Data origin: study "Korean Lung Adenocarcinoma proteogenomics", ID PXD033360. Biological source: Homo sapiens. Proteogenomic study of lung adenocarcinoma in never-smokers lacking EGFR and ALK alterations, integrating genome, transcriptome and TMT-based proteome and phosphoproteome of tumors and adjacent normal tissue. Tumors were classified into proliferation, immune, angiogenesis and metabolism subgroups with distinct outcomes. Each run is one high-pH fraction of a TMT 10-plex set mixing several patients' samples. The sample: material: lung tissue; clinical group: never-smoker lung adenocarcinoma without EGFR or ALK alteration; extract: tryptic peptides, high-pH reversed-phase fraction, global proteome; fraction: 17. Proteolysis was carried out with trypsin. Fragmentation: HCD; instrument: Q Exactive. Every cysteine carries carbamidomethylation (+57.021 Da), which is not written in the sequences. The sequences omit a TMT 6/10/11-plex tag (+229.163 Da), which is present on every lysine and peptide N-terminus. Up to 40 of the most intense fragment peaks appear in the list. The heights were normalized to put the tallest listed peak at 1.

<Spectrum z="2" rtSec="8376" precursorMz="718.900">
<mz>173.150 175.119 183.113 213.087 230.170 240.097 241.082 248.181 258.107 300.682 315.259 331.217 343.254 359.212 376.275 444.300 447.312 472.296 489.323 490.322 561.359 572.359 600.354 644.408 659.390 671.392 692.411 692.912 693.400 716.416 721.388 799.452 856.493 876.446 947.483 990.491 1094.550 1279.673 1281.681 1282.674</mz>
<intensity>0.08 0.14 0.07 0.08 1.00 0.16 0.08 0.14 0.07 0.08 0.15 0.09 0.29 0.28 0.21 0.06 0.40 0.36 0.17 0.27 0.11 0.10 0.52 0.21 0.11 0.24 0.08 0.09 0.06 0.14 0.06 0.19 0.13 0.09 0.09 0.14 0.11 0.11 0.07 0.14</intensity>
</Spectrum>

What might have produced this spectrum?
LFACGPDAK - 99%

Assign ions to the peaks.
whole tag (230.17), y_2 (447.31), b_1 (343.25), b_2 (490.32), y_1 (376.28), a_1 (315.26), b_7 (990.49), y_5 (716.42), y_8 (1094.55), b_3 (561.36), y_4 (659.39), y_7 (947.48), y_6 (876.45), b_4 (721.39)

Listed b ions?
b1, b2, b3, b4 and b7.